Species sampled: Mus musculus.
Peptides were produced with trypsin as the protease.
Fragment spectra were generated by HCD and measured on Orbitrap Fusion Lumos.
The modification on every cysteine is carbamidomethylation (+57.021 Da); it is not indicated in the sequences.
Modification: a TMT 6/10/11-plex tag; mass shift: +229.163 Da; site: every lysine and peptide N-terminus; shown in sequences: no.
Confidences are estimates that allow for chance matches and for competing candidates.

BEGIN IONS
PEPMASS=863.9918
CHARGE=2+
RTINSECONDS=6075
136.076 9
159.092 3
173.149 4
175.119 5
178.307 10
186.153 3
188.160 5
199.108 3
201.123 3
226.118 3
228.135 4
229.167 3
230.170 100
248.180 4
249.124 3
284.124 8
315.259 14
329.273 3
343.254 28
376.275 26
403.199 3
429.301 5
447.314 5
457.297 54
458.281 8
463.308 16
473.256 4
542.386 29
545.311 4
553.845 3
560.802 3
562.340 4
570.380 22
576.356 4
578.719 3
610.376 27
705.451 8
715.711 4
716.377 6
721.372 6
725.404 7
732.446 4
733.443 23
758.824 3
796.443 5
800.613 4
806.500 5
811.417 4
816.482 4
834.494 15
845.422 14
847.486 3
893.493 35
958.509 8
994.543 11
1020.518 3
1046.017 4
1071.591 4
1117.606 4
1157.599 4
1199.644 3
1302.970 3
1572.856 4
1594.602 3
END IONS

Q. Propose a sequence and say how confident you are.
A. LNIYTPADFSK (0.99)

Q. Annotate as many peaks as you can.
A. 136.076 -> immonium Y, 199.108 -> int. TP, 228.135 -> int. NI, 230.170 -> intact tag, 284.124 -> int. PAD, 315.259 -> a(1), 343.254 -> b(1), 376.275 -> y(1), 429.301 -> a(2), 457.297 -> b(2), 463.308 -> y(2), 542.386 -> a(3), 570.380 -> b(3), 610.376 -> y(3), 705.451 -> a(4), 725.404 -> y(4), 733.443 -> b(4), 796.443 -> y(5), 806.500 -> a(5), 816.482 -> b(5)-H2O, 834.494 -> b(5), 893.493 -> y(6), 994.543 -> y(7), 1117.606 -> b(8), 1157.599 -> y(8)

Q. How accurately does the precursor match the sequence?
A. Taking 863.9926 as the calculated m/z, the error equals -1.0 ppm.